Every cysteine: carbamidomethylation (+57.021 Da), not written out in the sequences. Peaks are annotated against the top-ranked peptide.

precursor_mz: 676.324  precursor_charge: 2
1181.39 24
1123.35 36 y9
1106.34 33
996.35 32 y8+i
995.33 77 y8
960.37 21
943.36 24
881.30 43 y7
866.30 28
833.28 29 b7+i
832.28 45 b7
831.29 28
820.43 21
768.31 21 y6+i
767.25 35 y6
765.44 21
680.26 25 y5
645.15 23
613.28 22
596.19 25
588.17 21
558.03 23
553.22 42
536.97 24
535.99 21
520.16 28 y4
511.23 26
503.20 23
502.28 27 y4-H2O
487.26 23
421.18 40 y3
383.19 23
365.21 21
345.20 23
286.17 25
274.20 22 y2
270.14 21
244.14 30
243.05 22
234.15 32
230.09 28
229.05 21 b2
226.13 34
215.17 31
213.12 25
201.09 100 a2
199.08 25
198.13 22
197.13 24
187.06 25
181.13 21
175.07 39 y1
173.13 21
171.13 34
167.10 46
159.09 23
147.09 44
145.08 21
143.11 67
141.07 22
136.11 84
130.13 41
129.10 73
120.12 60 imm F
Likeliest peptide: DIQNNSCVFVR [0.99]
Elemental formula: C56H90N18O19S; Monoisotopic mass: 1350.6350 Da; Bond coverage: 9 of 10

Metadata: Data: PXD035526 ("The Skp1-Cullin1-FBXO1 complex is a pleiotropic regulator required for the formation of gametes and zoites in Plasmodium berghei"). The sample derives from Plasmodium berghei anka. Sample details: strain: ANKA; extract: anti-HA co-immunoprecipitation. The fragment scans are low resolution (about ±0.5 m/z).